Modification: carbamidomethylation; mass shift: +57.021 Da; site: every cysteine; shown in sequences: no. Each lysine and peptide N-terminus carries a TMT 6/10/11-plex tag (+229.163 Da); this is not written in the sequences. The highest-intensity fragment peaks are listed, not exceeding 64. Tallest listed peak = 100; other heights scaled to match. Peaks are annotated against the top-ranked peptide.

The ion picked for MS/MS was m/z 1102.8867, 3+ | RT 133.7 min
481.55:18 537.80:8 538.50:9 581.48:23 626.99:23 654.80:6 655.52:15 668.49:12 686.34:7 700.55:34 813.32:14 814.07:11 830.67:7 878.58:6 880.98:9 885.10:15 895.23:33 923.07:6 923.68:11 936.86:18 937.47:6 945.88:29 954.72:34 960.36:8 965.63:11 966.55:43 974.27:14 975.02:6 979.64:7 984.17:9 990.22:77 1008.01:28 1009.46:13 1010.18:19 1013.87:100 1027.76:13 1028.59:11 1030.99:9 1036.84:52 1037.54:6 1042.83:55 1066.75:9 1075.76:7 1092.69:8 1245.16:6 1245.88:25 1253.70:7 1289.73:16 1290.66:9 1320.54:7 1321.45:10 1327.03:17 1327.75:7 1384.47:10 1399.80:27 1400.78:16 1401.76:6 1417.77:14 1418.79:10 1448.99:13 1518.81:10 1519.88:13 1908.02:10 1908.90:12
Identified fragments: y9 at 1289.73, y11 +GA at 1417.77, y12 +T at 1518.81, y15 +PEY at 1908.02, y15++ at 954.72, y21++ at 1320.54, b3 +ITH at 581.48, b4 +S at 668.49, b6 +PL at 878.58, b7 +T at 979.64, b8 +I at 1092.69, b9++ +C at 626.99, b10++ +F at 700.55, b13++ +PEY at 895.23, b15++ +TG at 974.27, b16++ +A at 1009.46, b17++ +N at 1066.75, b18++ +K at 1245.16, b18+++ at 830.67, b19++ +Y at 1327.03, b19+++ at 885.10, b20++ +D at 1384.47, b21++ +E at 1448.99, b21+++ at 966.55, b22+++ +A at 990.22, b23++ +A at 1519.88, b23+++ at 1013.87, b24+++ +S at 1042.83, b8-NH3 at 1075.76, b14-H2O++ at 936.86, b10 or y11-H2O at 1399.80, y9 isotope at 1290.66, y11 isotope at 1418.79, y15 isotope at 1908.90
Sequence: ITHSPLTICFPEYTGANKYDEAASY (confident)
Mods: only the fixed ones | Molecular formula: C144[13C]8H226N32[15N]2O46S | Monoisotopic mass: 3305.6320 Da | Error: +1.9 ppm | Explained intensity: 64% | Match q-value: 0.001 | Protein match: Guanine nucleotide-binding protein G(i) subunit alpha-2 (GNAI2, P04899) | Location: 279-303 | Observed mass: 3305.638 Da | Order taken from the database: I1-H3, P5-L6, P11-Y13

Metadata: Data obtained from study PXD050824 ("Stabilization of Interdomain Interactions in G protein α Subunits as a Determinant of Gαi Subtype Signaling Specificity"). Material from Homo sapiens was analysed. On-bead tryptic digestion of proximity-labeled proteins, TMT 11-plex labeling, high-pH reversed-phase fractionation into eight fractions; nanoLC C18 50 cm, Orbitrap Fusion with multinotch SPS-MS3 quantitation. Digestion: trypsin. Acquisition: CID on Orbitrap Fusion. Low-resolution MS/MS; allow 0.5 m/z on fragment masses.